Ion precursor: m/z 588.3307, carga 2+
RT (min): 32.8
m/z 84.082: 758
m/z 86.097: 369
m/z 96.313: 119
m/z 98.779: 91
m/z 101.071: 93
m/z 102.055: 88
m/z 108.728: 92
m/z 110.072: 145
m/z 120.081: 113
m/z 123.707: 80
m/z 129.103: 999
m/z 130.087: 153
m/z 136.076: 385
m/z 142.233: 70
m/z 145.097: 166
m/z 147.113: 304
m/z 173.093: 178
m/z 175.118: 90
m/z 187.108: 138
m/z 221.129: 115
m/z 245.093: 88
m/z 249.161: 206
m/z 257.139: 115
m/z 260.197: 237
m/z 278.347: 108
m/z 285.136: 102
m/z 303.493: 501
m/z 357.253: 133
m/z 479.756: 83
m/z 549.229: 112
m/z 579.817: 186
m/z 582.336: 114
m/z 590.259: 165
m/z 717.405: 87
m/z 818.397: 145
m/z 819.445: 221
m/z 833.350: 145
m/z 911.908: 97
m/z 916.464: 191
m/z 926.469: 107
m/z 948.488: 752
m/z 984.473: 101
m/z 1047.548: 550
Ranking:
1. KVESELTELK (almost certain)
Modifications: none
Error: +2.0 ppm
Cleavages seen: 5 of 9
Observed mass: 1174.647 Da
Residues whose order the peaks leave open: S4-E8
Ion assignments:
| m/z | ion |
|---|---|
| 84.082 | immonium K-NH3 |
| 86.097 | immonium L/I |
| 102.055 | immonium E |
| 129.103 | y1-H2O |
| 130.087 | y1-NH3 |
| 147.113 | y1 |
| 260.197 | y2 |
| 579.817 | precursor-NH3 2+ |
| 819.445 | y7 |
| 916.464 | b8 |
| 948.488 | y8 |
| 1047.548 | y9 |

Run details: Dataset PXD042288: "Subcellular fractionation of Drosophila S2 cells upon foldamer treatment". Sample: Drosophila melanogaster. The study examines how synthetic foldamers that mimic double-stranded DNA affect the chromatin-bound proteome, with a focus on interference with the origin recognition complex. Drosophila cells were grown with 10 µM foldamer or without foldamer for 48 h, then separated into subcellular fractions for proteomic comparison. Experimental condition: material: cultured cells; medium: Schneider's Drosophila medium; time: 48 h. Proteolysis was carried out with trypsin. Mass spectrometer Q Exactive HF, fragmentation HCD.